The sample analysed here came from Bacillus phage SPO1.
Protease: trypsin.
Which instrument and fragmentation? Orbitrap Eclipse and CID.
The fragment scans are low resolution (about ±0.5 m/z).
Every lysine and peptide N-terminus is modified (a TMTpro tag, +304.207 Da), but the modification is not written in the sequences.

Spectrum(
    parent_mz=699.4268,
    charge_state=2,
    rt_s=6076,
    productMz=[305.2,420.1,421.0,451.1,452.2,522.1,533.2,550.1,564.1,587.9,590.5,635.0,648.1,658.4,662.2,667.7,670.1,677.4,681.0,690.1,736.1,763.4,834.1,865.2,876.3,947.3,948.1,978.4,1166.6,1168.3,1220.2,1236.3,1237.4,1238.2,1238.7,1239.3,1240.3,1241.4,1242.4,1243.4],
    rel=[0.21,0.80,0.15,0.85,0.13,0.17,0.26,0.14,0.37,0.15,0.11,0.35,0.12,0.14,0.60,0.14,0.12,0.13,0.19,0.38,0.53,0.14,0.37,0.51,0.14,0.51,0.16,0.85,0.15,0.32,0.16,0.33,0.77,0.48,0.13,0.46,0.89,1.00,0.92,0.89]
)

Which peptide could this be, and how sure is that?
DIETALK
Certainty: very high, 99%
Also possible: none

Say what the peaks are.
451.1 = y1 | 978.4 = y6 | 420.1 = b1 | 662.2 = b3 | 736.1 = y4 | 865.2 = y5 | 947.3 = b6 | 690.1 = precursor-H2O++ | 564.1 = y2 | 834.1 = b5 | 635.0 = y3 | 533.2 = b2 | 421.0 = b1 isotope | 763.4 = b4 | 452.2 = y1 isotope